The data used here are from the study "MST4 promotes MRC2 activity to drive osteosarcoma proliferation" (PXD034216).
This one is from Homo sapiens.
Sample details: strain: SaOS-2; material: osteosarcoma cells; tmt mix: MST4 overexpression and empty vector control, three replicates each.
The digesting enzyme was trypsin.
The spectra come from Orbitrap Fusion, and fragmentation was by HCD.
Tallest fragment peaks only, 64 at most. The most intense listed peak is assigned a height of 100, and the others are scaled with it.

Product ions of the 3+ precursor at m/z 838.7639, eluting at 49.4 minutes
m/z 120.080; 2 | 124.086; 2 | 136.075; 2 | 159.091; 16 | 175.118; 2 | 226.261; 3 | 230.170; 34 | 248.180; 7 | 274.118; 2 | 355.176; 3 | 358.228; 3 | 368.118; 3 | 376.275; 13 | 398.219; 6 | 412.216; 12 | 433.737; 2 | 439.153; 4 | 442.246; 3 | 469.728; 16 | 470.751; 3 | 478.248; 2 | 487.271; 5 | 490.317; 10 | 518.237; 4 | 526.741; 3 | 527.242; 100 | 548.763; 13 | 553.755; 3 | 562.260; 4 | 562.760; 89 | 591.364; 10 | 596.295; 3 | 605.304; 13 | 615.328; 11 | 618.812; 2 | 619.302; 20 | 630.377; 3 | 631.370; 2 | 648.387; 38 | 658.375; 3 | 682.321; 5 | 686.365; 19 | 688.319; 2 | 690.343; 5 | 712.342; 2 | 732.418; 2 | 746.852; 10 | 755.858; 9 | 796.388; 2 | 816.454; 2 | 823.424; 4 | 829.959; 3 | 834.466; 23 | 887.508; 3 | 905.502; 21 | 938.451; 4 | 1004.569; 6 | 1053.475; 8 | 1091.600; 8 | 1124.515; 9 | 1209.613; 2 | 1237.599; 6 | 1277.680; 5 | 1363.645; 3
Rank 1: (+229.16)-QEQAHDDAIWSVAWGTNK(+229.16)
Probability: 0.99
Monoisotopic mass: 2513.2705 Da | Share of listed intensity explained: 84% | Backbone bonds with an ion: 17 of 17 | Protein: Superkiller complex protein 8 (SKIC8, Q9GZS3) | Organism: Homo sapiens | Measured neutral mass: 2513.270 Da
Peak identities: b7^2+ = 527.242 | b8^2+ = 562.760 | y4 = 648.387 | tag ion = 230.170 | y5 = 834.466 | y6 = 905.502 | b9^2+ = 619.302 | b4 = 686.365 | b6^2+ = 469.728 | imm W = 159.091 | y1 = 376.275 | b5^2+ = 412.216 | b3 = 615.328 | y2 = 490.317 | b11-18^2+ = 746.852 | y3 = 591.364 | b8 = 1124.515 | b11^2+ = 755.858 | b7 = 1053.475 | y8 = 1091.600 | b9 = 1237.599 | y7 = 1004.569 | b2 = 487.271 | y9 = 1277.680 | b5 = 823.424 | b6 = 938.451 | b7-18^2+ = 518.237 | int AHDD = 439.153 | y4-18 = 630.377 | a4 = 658.375 | int HDD = 368.118 | b8-18^2+ = 553.755 | b1 = 358.228 | b10^2+ = 712.342 | y5-18 = 816.454 | b12-18^2+ = 796.388 | int WS = 274.118